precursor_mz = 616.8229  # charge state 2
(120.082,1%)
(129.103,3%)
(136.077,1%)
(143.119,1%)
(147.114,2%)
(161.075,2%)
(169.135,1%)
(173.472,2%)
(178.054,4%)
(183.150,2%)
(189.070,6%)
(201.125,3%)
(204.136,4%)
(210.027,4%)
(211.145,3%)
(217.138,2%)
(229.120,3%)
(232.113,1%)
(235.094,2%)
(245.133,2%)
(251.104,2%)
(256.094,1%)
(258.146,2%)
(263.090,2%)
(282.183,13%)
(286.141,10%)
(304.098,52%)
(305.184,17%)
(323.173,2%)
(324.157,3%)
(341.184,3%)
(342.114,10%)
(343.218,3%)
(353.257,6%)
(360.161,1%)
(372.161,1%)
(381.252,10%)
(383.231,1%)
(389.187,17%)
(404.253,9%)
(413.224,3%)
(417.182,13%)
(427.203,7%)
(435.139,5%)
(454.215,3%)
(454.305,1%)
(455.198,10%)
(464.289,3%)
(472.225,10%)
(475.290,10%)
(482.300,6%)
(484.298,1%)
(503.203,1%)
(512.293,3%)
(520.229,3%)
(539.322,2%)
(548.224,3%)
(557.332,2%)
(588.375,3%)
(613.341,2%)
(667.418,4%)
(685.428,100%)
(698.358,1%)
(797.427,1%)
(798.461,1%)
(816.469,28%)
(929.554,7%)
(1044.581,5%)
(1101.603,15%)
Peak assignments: y1+ (147.114) | y2+ (204.136) | y3+ (305.184) | y4+ (404.253) | y5+ (475.290) | y6+ (588.375) | y7+ (685.428) | y7++ (343.218) | y8+ (816.469) | y9+ (929.554) | y10+ (1044.581) | y11+ (1101.603) | b2+ (189.070) | b3+ (304.098) | b4+ (417.182) | b5+ (548.224) | y1-H2O+ (129.103) | y7-H2O+ (667.418) | y8-H2O+ (798.461) | a2+ (161.075) | a4+ (389.187) | a5+ (520.229) | int PL-CO (183.150) | int VT (201.125) | int PL (211.145) | int LM-CO (217.138) | int DL (229.120) | int LM (245.133) | int VTG (258.146) | int PLA (282.183) | int GDL (286.141) | int DLM (360.161) | int PLAV (381.252) | int MPLA (413.224) | int PLAVT (482.300) | int PLAVTG (539.322)
Proposed peptide: MGDLMPLAVTGK
Posterior probability: 99%
PTMs: none; Precursor error: +0.6 ppm; Share of listed intensity explained: 79%; Bonds covered: 11 of 11; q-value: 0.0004; Measured neutral mass: 1231.631 Da; Order taken from the database: none

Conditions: Sample organism: Candidatus Kuenenia stuttgartensis. Cell extract of the anammox bacterium Kuenenia stuttgartiensis strain CSTR1 was separated by size exclusion chromatography into 0.5 mL fractions. Each fraction and the crude extract were analysed by shotgun proteomics to map protein elution profiles. Conditions of this sample: run type: fraction series; strain: CSTR1; material: cell extract; extract: size exclusion fraction F18 (0.5 mL); fraction: F18. Digestion was done with trypsin. Fragmentation was carried out by HCD, with Orbitrap Fusion as the instrument.